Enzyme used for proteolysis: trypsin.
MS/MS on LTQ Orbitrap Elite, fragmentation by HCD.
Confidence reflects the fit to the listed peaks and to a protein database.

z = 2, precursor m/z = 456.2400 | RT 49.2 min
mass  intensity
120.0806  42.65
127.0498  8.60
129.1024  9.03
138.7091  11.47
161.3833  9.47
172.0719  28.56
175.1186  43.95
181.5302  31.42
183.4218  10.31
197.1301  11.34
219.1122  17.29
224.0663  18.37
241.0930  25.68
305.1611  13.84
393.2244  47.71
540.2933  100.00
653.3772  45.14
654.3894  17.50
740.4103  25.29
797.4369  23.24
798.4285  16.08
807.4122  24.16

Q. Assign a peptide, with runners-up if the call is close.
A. NGSLFAFR
Reliability: near certain
Competing matches: nothing close

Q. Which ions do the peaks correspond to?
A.
175.1186 y1
393.2244 y3
540.2933 y4
653.3772 y5
740.4103 y6
797.4369 y7
172.0719 b2
305.1611 y2-NH3
241.0930 b3-H2O
219.1122 internal-FA
120.0806 Imm-F

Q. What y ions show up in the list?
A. y1, y3, y4, y5, y6 and y7.

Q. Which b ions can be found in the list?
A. b2.